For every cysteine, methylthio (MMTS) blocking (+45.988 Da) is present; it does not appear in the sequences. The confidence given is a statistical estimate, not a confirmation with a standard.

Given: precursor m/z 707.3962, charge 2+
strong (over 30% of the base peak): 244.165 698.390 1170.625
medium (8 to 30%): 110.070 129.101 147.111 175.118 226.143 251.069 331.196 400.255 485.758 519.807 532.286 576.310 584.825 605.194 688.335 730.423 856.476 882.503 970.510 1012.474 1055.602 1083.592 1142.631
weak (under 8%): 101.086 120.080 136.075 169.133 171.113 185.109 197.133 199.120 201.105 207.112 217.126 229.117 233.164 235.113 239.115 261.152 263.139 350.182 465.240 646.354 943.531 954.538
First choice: IFDRPINNLSPK
Confidence: 0.99
Molecular formula: C64H104N18O18
Monoisotopic mass: 1412.7776 Da
Error: +0.2 ppm
Matched intensity: 63%
Bond coverage: 6 of 11
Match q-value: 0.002
Protein match: Uncharacterized protein (HPBE_LOCUS2083, A0A183F7E1)
Protein positions: 133-144
Organism: Heligmosomoides polygyrus
Measured neutral mass: 1412.778 Da
Order not shown by the fragments: I1-D3, P5-N8
Fragment assignments:
- imm(F), 120.080
- y1-H2O+, 129.101
- y1+, 147.111
- a2+, 233.164
- y2+, 244.165
- y3+, 331.196
- b8++, 485.758
- y9++, 519.807
- b4+, 532.286
- parent-H2O++, 698.390
- y8+, 882.503
- b8+, 970.510
- a9+, 1055.602
- b9+, 1083.592
- a10+, 1142.631
- b10+, 1170.625

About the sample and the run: Species of origin: Heligmosomoides polygyrus bakeri. The study compares the excretory-secretory proteins of Heligmosomoides polygyrus bakeri fourth-stage larvae, males and females, that developed in mice with dextran sulphate sodium-induced colitis or in untreated control mice. Larvae were collected six days after infection, cultured by sex, and their secreted proteins identified by LC-MS/MS. Sample details: material: excretory-secretory products; time: L4 stage (6 days post infection). The protease here was trypsin. These spectra were measured on LTQ Orbitrap Elite.